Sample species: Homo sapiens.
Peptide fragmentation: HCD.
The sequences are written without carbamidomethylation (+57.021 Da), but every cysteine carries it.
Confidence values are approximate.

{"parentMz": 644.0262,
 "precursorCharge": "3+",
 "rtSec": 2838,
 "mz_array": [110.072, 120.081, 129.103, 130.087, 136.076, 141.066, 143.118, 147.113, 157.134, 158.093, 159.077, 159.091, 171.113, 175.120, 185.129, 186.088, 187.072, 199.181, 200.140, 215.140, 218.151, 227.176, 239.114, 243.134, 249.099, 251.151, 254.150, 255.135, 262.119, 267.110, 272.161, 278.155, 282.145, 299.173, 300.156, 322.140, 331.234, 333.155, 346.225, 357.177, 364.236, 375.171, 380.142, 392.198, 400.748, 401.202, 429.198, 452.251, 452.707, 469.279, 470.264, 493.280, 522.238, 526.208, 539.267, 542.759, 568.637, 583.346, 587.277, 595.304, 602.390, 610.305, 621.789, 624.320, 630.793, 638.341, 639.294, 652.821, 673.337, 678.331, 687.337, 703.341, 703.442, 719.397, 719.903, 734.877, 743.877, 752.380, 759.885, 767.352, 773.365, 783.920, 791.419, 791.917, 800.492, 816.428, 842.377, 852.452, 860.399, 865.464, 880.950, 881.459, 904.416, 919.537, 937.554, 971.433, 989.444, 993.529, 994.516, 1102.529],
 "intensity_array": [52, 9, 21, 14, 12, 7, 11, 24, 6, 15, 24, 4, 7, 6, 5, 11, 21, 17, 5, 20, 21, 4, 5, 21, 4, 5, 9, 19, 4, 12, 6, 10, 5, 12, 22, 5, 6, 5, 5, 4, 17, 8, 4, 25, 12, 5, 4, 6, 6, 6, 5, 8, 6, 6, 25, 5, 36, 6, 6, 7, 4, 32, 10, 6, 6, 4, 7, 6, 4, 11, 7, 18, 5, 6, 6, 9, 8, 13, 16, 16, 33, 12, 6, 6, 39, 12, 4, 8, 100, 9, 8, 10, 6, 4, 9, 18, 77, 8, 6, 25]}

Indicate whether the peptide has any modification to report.
No, none.

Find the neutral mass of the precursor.
1929.057 Da, where the mass equals 3 times (m/z − 1.00728).

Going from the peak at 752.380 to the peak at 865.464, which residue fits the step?
Difference 113.084, in line with leucine or isoleucine (L/I) (residue mass 113.084).

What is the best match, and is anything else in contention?
LLHEMQIQHPTASLIAK
Match probability: 0.99

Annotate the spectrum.
110.072 (Imm-H), 129.103 (y1-18), 130.087 (y1-17), 147.113 (y1), 199.181 (a2), 200.140 (y2-18), 218.151 (y2), 227.176 (b2), 254.150 (ASL-18 internal), 272.161 (ASL internal), 331.234 (y3), 346.225 (b3-18), 357.177 (PTAS internal), 364.236 (b3), 400.748 (y8^2+), 469.279 (y9^2+), 470.264 (PTASL internal), 493.280 (b4), 526.208 (HEMQ internal), 568.637 (y15^3+), 583.346 (PTASLI internal), 602.390 (y6), 624.320 (b5), 703.442 (y7), 719.397 (y13^2+), 719.903 (y13^2+ M+1), 734.877 (b13-18^2+), 743.877 (b13^2+), 752.380 (b6), 783.920 (y14^2+), 791.419 (b14-18^2+), 791.917 (b14-17^2+), 800.492 (y8), 852.452 (y15^2+), 865.464 (b7), 919.537 (y9-18), 937.554 (y9), 993.529 (b8)